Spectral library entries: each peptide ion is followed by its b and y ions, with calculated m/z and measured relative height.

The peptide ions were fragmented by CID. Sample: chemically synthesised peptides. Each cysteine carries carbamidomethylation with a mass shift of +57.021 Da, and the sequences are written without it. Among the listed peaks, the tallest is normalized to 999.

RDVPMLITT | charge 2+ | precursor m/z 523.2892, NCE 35
- (221.113 253) [y2]
- (234.632 60) [b4 2+]
- (334.197 30) [y3]
- (371.204 30) [b3]
- (413.236 164) [b7 2+]
- (447.281 30) [y4]
- (463.760 999) [b8 2+]
- (599.297 45) [b5]
- (675.375 45) [y6]
- (712.381 119) [b6]
- (825.465 686) [b7]
- (926.513 104) [b8]

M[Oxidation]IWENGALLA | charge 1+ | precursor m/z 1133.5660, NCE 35
- (447.206 11) [b3]
- (558.325 11) [y6]
- (576.249 54) [b4]
- (687.367 43) [y7]
- (690.292 54) [b5]
- (747.313 43) [b6]
- (818.350 130) [b7]
- (873.446 174) [y8]
- (931.434 456) [b8]
- (986.531 174) [y9]
- (1044.518 999) [b9]

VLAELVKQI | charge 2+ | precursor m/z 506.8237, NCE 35
- (213.160 337) [b2]
- (244.166 11) [y4 2+]
- (260.160 236) [y2]
- (284.197 101) [b3]
- (377.247 11) [b7 2+]
- (388.255 584) [y3]
- (400.747 67) [y7 2+]
- (413.239 180) [b4]
- (441.276 932) [b8 2+]
- (457.289 22) [y8 2+]
- (487.324 438) [y4]
- (526.324 292) [b5]
- (600.408 236) [y5]
- (625.392 741) [b6]
- (729.451 213) [y6]
- (753.487 505) [b7]
- (800.488 819) [y7]
- (881.545 999) [b8]
- (913.572 22) [y8]

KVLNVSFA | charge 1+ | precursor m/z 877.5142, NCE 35
- (324.155 20) [y3]
- (341.255 30) [b3]
- (423.224 10) [y4]
- (455.298 50) [b4]
- (537.267 380) [y5]
- (554.366 509) [b5]
- (641.398 330) [b6]
- (650.351 70) [y6]
- (749.419 20) [y7]
- (788.466 999) [b7]

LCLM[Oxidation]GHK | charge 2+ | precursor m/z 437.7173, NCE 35
- (147.113 135) [y1]
- (274.122 459) [b2]
- (284.172 54) [y2]
- (301.160 81) [y5 2+]
- (341.193 135) [y3]
- (364.665 54) [b6 2+]
- (381.175 594) [y6 2+]
- (387.206 108) [b3]
- (488.229 162) [y4]
- (534.241 54) [b4]
- (601.313 999) [y5]
- (728.322 189) [b6]
- (761.343 162) [y6]

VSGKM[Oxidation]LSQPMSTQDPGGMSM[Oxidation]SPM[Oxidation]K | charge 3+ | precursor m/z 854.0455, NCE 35
- (356.654 10) [y6 2+]
- (372.224 30) [b4]
- (391.201 100) [y3]
- (424.221 30) [b8 2+]
- (472.747 30) [b9 2+]
- (478.233 150) [y4]
- (479.196 50) [y9 2+]
- (519.260 50) [b5]
- (527.722 769) [y10 2+]
- (538.267 50) [b10 2+]
- (581.783 40) [b11 2+]
- (585.235 140) [y11 2+]
- (625.268 70) [y5]
- (632.344 210) [b6]
- (649.265 50) [y12 2+]
- (696.336 240) [b13 2+]
- (699.789 60) [y13 2+]
- (712.300 200) [y6]
- (719.376 140) [b7]
- (743.305 160) [y14 2+]
- (753.850 769) [b14 2+]
- (802.376 70) [b15 2+]
- (808.825 40) [y15 2+]
- (830.887 250) [b16 2+]
- (843.341 80) [y7]
- (847.434 170) [b8]
- (857.351 20) [y16 2+]
- (900.362 110) [y8]
- (921.380 130) [y17 2+]
- (924.918 60) [b18 2+]
- (944.487 20) [b9]
- (957.384 110) [y9]
- (964.896 90) [y18 2+]
- (968.434 30) [b19 2+]
- (1021.439 30) [y19 2+]
- (1041.952 80) [b20 2+]
- (1054.437 999) [y10]
- (1075.527 140) [b10]
- (1085.468 160) [b21 2+]
- (1094.956 50) [y20 2+]
- (1133.994 30) [b22 2+]
- (1159.004 30) [y21 2+]
- (1162.559 80) [b11]
- (1169.464 290) [y11]
- (1187.514 40) [y22 2+]
- (1207.512 50) [b23 2+]
- (1263.607 50) [b12]
- (1297.522 50) [y12]
- (1391.666 50) [b13]
- (1398.570 30) [y13]
- (1485.602 40) [y14]
- (1506.693 220) [b14]
- (1713.695 10) [y16]